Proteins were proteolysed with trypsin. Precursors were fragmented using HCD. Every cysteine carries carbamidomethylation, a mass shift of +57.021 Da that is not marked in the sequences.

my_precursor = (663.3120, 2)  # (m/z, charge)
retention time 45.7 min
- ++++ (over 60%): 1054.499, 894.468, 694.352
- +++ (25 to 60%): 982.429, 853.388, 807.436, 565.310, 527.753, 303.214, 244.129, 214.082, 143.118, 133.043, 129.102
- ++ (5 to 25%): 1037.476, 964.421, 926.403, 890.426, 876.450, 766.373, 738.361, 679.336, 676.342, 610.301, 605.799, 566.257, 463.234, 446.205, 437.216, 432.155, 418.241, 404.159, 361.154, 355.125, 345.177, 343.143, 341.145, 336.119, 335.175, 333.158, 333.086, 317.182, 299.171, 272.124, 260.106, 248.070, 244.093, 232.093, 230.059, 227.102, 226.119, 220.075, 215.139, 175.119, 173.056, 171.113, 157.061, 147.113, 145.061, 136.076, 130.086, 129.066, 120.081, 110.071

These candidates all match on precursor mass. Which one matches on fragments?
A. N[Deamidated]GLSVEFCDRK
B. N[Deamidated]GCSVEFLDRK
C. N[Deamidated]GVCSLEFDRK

Candidate C: N[Deamidated]GVCSLEFDRK.

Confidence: secure, 99%
Matched peaks: 120.081 -> Imm-F, 129.102 -> y1-H2O, 130.086 -> y1-NH3, 133.043 -> Imm-C(cam), 145.061 -> a2, 147.113 -> y1, 173.056 -> b2, 220.075 -> int. CS-CO, 230.059 -> int. CS-H2O, 244.129 -> a3, 248.070 -> int. CS, 260.106 -> int. VC, 272.124 -> b3, 303.214 -> y2, 343.143 -> int. CSL-H2O, 361.154 -> int. CSL, 404.159 -> a4, 418.241 -> y3, 432.155 -> b4, 527.753 -> y8^2+, 565.310 -> y4, 605.799 -> y10^2+, 676.342 -> y5-H2O, 694.352 -> y5, 807.436 -> y6, 876.450 -> y7-H2O, 894.468 -> y7, 1037.476 -> y8-NH3, 1054.499 -> y8